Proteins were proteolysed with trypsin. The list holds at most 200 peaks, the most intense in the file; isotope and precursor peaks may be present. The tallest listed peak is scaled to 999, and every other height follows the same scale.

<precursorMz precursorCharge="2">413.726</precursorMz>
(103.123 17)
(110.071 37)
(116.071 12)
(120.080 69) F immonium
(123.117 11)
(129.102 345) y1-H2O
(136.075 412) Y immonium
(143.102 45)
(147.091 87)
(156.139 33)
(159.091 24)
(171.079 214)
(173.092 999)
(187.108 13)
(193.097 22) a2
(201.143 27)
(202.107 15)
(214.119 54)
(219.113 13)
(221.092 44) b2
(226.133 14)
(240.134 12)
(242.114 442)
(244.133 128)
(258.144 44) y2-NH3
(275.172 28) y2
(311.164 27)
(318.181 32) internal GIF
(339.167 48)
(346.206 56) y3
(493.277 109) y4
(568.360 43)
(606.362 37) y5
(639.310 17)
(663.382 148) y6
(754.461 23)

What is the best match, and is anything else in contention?
YGIFAQK
Match probability: 0.99

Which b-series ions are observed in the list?
b2.

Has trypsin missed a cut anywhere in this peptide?
None present.